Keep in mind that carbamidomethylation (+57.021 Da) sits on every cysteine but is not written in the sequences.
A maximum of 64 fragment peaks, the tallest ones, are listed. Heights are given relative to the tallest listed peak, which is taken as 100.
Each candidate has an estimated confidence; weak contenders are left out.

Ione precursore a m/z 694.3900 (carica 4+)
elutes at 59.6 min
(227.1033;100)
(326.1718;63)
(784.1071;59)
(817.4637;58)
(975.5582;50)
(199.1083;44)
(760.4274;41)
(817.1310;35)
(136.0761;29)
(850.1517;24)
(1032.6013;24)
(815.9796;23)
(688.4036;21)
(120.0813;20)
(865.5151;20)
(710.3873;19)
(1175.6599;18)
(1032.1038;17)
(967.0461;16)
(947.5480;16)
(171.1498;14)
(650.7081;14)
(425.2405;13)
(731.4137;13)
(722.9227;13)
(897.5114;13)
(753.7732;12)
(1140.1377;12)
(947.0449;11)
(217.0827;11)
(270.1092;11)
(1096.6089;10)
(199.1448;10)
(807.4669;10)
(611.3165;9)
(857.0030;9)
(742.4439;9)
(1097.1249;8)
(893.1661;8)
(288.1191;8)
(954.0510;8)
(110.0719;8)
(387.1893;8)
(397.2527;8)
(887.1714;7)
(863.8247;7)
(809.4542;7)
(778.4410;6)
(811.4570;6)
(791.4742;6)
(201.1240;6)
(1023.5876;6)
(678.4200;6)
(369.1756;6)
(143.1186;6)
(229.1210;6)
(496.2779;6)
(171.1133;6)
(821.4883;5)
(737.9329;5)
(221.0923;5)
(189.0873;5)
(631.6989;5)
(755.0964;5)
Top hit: PEVVASELGYVFQAITLTRQRLAGR (prob. 99%)
Mods: none | Formula: C124H204N36O36 | Calculated mass: 2773.5239 Da | Intensity explained: 84% | Bond coverage: 13 of 24 | Protein's organism: Homo sapiens | Stretches of unproven order: A14-R25
Peaks accounted for:
m/z 120.0813: imm. F
m/z 136.0761: imm. Y
m/z 143.1186: int VA-CO
m/z 171.1133: int VA
m/z 171.1498: int VV-CO
m/z 189.0873: int SE-CO
m/z 199.1083: a_2+
m/z 199.1448: int VV
m/z 201.1240: int EV-CO
m/z 217.0827: int SE
m/z 221.0923: int GY
m/z 227.1033: b_2+
m/z 229.1210: int EV
m/z 270.1092: int ASE-H2O
m/z 288.1191: int ASE
m/z 326.1718: b_3+
m/z 387.1893: int VASE
m/z 425.2405: b_4+
m/z 496.2779: b_5+
m/z 631.6989: y_16+++
m/z 650.7081: y_17+++
m/z 678.4200: y_12++
m/z 688.4036: y_18+++
m/z 731.4137: y_19+++
m/z 742.4439: y_13++
m/z 760.4274: y_20+++
m/z 784.1071: y_21+++
m/z 807.4669: y_14-NH3++
m/z 815.9796: y_14++
m/z 817.1310: y_22+++
m/z 817.4637: y_22+++ iso1
m/z 850.1517: y_23+++
m/z 857.0030: y_15-NH3++
m/z 865.5151: y_15++
m/z 893.1661: y_24+++
m/z 947.0449: y_16++
m/z 947.5480: y_16++ iso1
m/z 967.0461: y_17-NH3++
m/z 975.5582: y_17++
m/z 1023.5876: y_18-NH3++
m/z 1032.1038: y_18++
m/z 1032.6013: y_18++ iso1
m/z 1140.1377: y_20++
m/z 1175.6599: y_21++

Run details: Taxonomy: Homo sapiens. Fragmentation | HCD.